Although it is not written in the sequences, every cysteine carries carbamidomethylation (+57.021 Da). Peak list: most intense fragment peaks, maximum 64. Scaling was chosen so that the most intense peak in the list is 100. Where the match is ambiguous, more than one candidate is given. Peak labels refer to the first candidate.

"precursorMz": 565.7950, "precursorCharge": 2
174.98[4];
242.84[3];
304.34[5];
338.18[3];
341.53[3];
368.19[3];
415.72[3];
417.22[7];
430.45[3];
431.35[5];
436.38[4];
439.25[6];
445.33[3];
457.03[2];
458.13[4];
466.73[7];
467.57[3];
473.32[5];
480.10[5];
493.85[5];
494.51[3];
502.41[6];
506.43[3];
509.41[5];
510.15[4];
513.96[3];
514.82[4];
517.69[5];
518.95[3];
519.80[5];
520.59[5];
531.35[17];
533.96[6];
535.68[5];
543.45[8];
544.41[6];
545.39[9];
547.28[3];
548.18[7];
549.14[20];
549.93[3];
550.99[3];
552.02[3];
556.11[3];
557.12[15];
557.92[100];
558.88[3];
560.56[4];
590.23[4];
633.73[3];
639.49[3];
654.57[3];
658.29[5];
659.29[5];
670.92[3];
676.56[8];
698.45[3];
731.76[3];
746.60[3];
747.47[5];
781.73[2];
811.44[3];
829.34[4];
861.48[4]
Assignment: none found
Precursor neutral mass: 1129.575 Da

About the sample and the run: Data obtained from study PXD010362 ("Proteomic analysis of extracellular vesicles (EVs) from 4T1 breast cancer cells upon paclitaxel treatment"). Taxonomy: Mus musculus. The sample: strain: 4T1; material: extracellular vesicles; treatment: vehicle (cremophor); time: 72 h; medium: EV-depleted medium with 5% FBS. Acquired on LTQ Orbitrap Elite. The fragment scans are low resolution (about ±0.5 m/z).